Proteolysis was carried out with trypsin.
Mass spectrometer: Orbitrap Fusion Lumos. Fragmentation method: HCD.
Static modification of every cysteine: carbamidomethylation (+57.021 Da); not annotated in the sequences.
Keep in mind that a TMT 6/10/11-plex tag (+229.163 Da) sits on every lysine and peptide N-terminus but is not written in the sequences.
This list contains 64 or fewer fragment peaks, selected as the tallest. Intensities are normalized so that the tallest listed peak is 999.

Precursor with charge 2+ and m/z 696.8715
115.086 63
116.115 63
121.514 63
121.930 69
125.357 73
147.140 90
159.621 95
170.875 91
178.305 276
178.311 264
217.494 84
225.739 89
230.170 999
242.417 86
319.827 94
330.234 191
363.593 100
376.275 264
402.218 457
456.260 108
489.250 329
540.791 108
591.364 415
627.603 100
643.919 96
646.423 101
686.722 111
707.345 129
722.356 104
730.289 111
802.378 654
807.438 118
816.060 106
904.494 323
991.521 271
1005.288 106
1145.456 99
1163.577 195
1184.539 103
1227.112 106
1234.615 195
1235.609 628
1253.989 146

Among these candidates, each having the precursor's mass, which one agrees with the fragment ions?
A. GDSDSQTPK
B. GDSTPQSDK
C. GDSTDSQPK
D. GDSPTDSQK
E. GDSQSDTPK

Choice D, GDSPTDSQK.

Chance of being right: 98%
What each peak is: whole tag 230.17; y1+ 376.28; b2+ 402.22; b3+ 489.25; y3+ 591.36; b6+ 802.38; y5+ 807.44; y6+ 904.49; y7+ 991.52